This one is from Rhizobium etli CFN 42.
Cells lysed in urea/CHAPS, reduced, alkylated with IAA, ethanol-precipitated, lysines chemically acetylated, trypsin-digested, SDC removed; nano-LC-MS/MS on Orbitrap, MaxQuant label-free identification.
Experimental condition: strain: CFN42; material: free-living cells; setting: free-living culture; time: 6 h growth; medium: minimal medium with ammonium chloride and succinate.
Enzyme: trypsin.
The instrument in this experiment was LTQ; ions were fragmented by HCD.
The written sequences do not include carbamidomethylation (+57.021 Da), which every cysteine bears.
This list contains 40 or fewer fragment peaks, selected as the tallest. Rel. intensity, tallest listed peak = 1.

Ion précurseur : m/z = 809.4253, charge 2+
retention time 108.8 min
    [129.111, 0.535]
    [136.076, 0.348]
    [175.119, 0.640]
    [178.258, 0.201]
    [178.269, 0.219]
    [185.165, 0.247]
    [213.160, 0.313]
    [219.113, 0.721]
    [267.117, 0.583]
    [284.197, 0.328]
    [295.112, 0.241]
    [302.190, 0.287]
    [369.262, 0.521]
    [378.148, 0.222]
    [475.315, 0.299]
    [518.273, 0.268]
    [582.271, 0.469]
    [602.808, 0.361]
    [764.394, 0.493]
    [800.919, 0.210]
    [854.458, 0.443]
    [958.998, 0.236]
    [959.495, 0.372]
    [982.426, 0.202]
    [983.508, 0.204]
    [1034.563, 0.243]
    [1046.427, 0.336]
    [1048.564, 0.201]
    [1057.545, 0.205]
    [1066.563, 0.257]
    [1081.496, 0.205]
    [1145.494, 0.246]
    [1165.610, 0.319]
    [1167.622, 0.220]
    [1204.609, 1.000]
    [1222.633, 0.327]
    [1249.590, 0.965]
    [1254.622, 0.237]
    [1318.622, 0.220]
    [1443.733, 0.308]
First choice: VLRPICDELAFER
How sure: 99%
Mods: only the fixed ones
Error: +1.0 ppm
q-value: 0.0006
Source protein: Probable sugar ABC transporter, substrate-binding protein (RHE_CH00073, Q2KE37)
Taxon: Rhizobium etli
Precursor neutral mass: 1616.836 Da
Stretches of unproven order: V1-L2, P4-D7, L9-A10, F11-E12
Explained peaks:
175.12 y1+
185.17 a2+
213.16 b2+
369.26 b3+
764.39 y6+
800.92 parent-NH3++
854.46 b7+
983.51 b8+
1167.62 b10+
1249.59 y10+
1443.73 b12+